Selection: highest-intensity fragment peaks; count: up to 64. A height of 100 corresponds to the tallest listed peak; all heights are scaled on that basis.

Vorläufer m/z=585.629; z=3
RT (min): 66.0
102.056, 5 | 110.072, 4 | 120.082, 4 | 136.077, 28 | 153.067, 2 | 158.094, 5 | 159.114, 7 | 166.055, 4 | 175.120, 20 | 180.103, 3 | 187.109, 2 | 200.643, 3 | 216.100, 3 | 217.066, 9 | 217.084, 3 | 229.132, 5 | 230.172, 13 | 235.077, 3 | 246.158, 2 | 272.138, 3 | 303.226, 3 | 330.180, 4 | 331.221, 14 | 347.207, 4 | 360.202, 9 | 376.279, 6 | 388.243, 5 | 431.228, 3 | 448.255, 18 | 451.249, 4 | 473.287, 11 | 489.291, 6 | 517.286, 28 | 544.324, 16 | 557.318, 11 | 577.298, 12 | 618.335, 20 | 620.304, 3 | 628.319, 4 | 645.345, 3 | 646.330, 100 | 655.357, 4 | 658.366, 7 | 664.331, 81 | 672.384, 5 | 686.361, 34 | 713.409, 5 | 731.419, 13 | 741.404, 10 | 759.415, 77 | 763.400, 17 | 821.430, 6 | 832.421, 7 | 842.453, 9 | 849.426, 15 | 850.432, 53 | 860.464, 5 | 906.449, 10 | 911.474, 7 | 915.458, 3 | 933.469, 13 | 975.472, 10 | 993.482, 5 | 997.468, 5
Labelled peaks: {"y1": 175.12, "y3": 360.20, "y4": 473.29, "y5": 544.32, "y6": 672.38, "y7": 759.42, "y8": 906.45, "b1": 331.22, "b3": 557.32, "b4": 686.36, "b5": 849.43, "y1-17": 158.09, "y2-17": 272.14, "y6-17": 655.36, "y7-18": 741.40, "y8-64": 842.45, "a1": 303.23, "a4": 658.37, "a5": 821.43, "immonium E": 102.06, "immonium Y": 136.08, "tag ion": 230.17}
Assignment: (tmt)-TPEEYM(ox)SQALANR
Conf.: 0.99
Close rivals: none
Modifications: a TMT 6/10/11-plex tag on the N-terminus and oxidation on M6
Elemental formula: C71[13C]4H120N19[15N]O26S
Theoretical neutral mass: 1753.8508 Da
Matched intensity: 39%
Cleavages seen: 10 of 12
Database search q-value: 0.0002
Neutral mass: 1753.865 Da
Residues whose order the peaks leave open: P2-E3, A11-N12

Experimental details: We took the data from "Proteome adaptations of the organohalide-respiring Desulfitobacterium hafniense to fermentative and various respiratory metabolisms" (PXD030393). Taxon: Desulfitobacterium hafniense DCB-2. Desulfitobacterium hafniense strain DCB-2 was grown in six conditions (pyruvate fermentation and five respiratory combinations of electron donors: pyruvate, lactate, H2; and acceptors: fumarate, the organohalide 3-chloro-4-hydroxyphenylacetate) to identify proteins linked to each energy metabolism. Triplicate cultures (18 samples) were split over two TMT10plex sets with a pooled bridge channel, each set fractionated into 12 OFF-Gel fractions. Recorded for this sample: strain: DCB-2; material: cells; extract: OFF-Gel peptide fraction; fraction: 01. Proteins were proteolysed with trypsin. The peptide ions were fragmented by HCD; the mass spectrometer was Orbitrap Fusion Lumos.